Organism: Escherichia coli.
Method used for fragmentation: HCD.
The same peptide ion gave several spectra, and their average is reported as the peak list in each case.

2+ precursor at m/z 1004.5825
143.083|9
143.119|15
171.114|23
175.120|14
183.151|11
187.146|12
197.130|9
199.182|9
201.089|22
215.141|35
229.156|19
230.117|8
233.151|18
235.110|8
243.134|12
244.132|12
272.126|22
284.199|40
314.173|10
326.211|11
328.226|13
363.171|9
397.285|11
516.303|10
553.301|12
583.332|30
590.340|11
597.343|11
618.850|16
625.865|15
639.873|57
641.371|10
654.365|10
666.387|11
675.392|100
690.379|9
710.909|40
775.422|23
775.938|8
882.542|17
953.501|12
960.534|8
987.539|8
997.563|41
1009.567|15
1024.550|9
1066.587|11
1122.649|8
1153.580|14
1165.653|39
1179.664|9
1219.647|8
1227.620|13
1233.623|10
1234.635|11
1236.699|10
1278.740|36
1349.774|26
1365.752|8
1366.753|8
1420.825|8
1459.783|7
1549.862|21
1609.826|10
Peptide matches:
1) AVLLDEKIDPALAAEILTL, confident, 99%
PTMs: none
Molecular formula: C92H158N20O29
Monoisotopic mass: 2007.1504 Da
Intensity explained: 63%
Source protein: Aminopeptidase N (pepN, P04825)
Location: 601-619
Organism: Escherichia coli
Order taken from the database: A1-V2, D5-I8, P10-A11, T18-L19
Marked peaks:
m/z 143.083: AA internal
m/z 143.119: a2
m/z 171.114: b2
m/z 201.089: AE internal
m/z 215.141: y2-H2O
m/z 233.151: y2
m/z 243.134: EI internal
m/z 272.126: AAE internal
m/z 284.199: b3
m/z 314.173: AEI internal
m/z 328.226: y3-H2O
m/z 397.285: b4
m/z 553.301: PALAAE internal
m/z 583.332: b11++
m/z 639.873: b12++
m/z 666.387: b13-H2O++
m/z 675.392: b13++
m/z 710.909: b14++
m/z 775.422: b15++
m/z 882.542: b8
m/z 997.563: b9
m/z 1165.653: b11
m/z 1278.740: b12
m/z 1349.774: b13
m/z 1420.825: b14
m/z 1549.862: b15